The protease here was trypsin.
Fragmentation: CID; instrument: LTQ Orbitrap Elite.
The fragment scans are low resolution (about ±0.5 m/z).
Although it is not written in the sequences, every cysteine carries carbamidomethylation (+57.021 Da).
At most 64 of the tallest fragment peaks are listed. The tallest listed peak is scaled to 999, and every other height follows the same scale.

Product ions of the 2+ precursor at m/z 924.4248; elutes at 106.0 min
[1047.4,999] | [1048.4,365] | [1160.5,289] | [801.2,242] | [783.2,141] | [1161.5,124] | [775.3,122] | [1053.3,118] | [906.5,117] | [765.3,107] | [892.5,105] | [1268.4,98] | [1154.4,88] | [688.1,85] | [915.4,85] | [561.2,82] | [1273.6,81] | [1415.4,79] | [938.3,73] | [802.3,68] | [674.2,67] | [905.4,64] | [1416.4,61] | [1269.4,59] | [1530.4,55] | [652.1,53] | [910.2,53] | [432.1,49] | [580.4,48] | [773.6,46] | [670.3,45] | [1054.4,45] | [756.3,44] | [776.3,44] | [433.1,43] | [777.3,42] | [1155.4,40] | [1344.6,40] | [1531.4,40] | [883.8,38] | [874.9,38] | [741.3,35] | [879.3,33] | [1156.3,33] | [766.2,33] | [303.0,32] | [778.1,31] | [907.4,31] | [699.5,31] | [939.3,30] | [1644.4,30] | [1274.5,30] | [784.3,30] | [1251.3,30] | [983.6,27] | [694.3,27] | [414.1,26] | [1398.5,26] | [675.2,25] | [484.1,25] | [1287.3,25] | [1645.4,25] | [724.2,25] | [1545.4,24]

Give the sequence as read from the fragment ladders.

For precursor m/z 924.4248 and charge 2+: neutral mass 1846.835 Da.

Starting from water plus a proton (19.018), the y series reads from the C-terminus:
y? 303.0: +284.0 = possibly F + H, or H + M(+15.99), or K/Q + R (order not shown)
y? 432.1: +129.1 = E
y? 561.2: +129.1 = E
y? 674.2: +113.0 = L/I
y? 775.3: +101.1 = T
y? 938.3: +163.0 = Y
y? 1053.3: +115.0 = D
y? 1154.4: +101.1 = T
y? 1268.4: +114.0 = N
y? 1415.4: +147.0 = possibly F, or M(+15.99)
y? 1530.4: +115.0 = D
The whole peptide (MH+) lies 317.4 above the last y ion, matching possibly M + W (order not shown)

b series from the N-terminal end, starting value H+ (1.007):
b? 433.1: +432.1 = a gap (residues unknown)
b? 694.3: +261.2 = possibly C(+57.02) + T, or F + N, or M(+15.99) + N (order not shown)
b? 910.2: +215.9 = possibly D + T, or E + S (order not shown)
b? 1287.3: +377.1 = a gap (residues unknown)
b? 1416.4: +129.1 = E
b? 1545.4: +129.0 = E
b? 1644.4: +99.0 = V
Going from the last b ion to the whole peptide (MH+ minus water): 185.4 = possibly A + N, or G + K/Q (order not shown)

What the steps support is (317.4 Da)D(147.0 Da)NTDYTLEEV(185.4 Da); they leave the rest open. L = Leu or Ile.

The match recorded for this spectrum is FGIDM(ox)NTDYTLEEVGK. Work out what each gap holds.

The gap of 317.4 is FGI, calculated 317.174.
The gap of 147.0 is M(ox), calculated 147.035.
The gap of 185.4 is GK, calculated 185.116.
The whole peptide comes to 1846.829 Da, against 1846.835 measured.

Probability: 0.99
Ions assigned:
  303.0 y3+
  414.1 y4-H2O+
  432.1 y4+
  433.1 b4+
  561.2 y5+
  674.2 y6+
  675.2 y6+ M+1
  694.3 b6+
  775.3 y7+
  776.3 y7+ M+1
  910.2 b8+
  915.4 precursor-H2O++
  938.3 y8+
  939.3 y8+ M+1
  1053.3 y9+
  1054.4 y9+ M+1
  1154.4 y10+
  1155.4 y10+ M+1
  1268.4 y11+
  1287.3 b11+
  1415.4 y12+
  1416.4 b12+
  1530.4 y13+
  1531.4 y13+ M+1
  1545.4 b13+
  1644.4 b14+
  1645.4 b14+ M+1